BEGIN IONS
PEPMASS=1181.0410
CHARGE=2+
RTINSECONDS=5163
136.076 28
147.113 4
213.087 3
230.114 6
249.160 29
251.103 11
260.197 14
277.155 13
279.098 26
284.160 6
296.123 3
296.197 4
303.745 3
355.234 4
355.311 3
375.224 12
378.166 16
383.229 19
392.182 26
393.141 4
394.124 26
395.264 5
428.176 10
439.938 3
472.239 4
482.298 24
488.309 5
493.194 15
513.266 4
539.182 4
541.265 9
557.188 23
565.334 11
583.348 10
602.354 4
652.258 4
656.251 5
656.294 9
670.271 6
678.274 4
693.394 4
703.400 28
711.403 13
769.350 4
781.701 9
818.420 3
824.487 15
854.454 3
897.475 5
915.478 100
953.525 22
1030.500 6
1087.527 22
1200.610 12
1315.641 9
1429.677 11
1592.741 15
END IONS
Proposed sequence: IYDYDVYNDLGDPDTNIDLK
P(correct): 0.99
Next best: n/a
Modifications: none
Formula: C105H153N23O39
Calculated mass: 2360.0696 Da
Neutral mass: 2360.067 Da
Residues the ladder does not order: I1-Y2, Y4-D5
Interpreted peaks: 147.113 [y1], 260.197 [y2], 375.224 [y3], 488.309 [y4], 602.354 [y5], 703.400 [y6], 818.420 [y7], 915.478 [y8], 1030.500 [y9], 1087.527 [y10], 1200.610 [y11], 1315.641 [y12], 1429.677 [y13], 1592.741 [y14], 277.155 [b2], 392.182 [b3], 670.271 [b5], 897.475 [y8-H2O], 652.258 [b5-H2O], 249.160 [a2], 213.087 [int DP], 251.103 [int YD-CO], 279.098 [int YD], 378.166 [int YDV], 393.141 [int YND], 394.124 [int DYD], 428.176 [int PDTN], 493.194 [int DYDV], 541.265 [int PDTNI], 557.188 [int YDYD], 656.294 [int PDTNID], 136.076 [Y immonium]

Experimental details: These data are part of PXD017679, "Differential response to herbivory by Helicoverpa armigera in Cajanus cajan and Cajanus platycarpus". The specimen is from Cajanus cajan. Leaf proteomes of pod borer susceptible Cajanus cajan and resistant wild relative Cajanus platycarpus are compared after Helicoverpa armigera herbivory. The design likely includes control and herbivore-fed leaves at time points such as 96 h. Leaf protein extraction, FASP digestion with trypsin, C18 stage-tip cleanup, LC-MS/MS on Q Exactive HF. Recorded for this sample: material: leaf. Proteolysis: trypsin. Acquired on Q Exactive HF.